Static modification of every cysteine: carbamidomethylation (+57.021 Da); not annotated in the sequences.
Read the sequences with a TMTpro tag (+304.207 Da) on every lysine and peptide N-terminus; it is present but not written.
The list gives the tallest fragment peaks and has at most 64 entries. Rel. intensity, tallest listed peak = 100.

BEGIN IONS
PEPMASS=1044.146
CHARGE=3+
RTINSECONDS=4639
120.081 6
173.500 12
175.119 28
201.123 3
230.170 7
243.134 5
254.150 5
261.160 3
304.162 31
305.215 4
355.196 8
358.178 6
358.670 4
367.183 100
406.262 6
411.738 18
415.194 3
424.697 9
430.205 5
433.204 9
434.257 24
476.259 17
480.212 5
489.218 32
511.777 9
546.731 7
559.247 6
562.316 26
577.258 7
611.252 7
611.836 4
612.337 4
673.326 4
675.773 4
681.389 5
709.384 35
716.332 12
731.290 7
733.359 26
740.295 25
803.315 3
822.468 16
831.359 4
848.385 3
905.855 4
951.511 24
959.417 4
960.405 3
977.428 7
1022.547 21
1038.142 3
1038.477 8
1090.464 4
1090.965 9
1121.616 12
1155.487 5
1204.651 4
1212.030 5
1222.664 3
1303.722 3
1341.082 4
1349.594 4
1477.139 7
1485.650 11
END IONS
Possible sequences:
- EQFLEAVTVSAGDEEEDEDGSREER | 99%
Modified residues: only the fixed ones
Share of listed intensity explained: 80%
Bonds covered: 18 of 24
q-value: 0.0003
Observed mass: 3129.416 Da
Stretches of unproven order: V9-D13, G20-R22
Assigned peaks: 175.119: y1, 304.162: y2, 433.204: y3, 733.359: y6, 367.183: y6^2, 848.385: y7, 424.697: y7^2, 977.428: y8, 489.218: y8^2, 546.731: y9^2, 611.252: y10^2, 675.773: y11^2, 740.295: y12^2, 1090.464: y20^2, 434.257: b1, 562.316: b2, 709.384: b3, 822.468: b4, 951.511: b5, 1022.547: b6, 1121.616: b7, 1222.664: b8, 415.194: y3-H2O, 716.332: y6-NH3, 358.178: y6-H2O^2, 358.670: y6-NH3^2, 831.359: y7-NH3, 959.417: y8-H2O, 960.405: y8-NH3, 480.212: y8-H2O^2, 731.290: y12-H2O^2, 1204.651: b8-H2O, 1303.722: b9-H2O, 406.262: a1, 681.389: a3, 1038.142: precursor-H2O^3, 1038.477: precursor-NH3^3, 201.123: int VT, 243.134: int LE, 261.160: int FL, 430.205: int GSRE, 120.081: imm F, 305.215: cleaved tag, 1090.965: y20^2+i

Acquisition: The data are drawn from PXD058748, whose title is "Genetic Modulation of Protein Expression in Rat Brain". Species of origin: Rattus norvegicus. The sample: material: whole brain. The digestion used trypsin. Instrument: Orbitrap Fusion (fragmentation by HCD).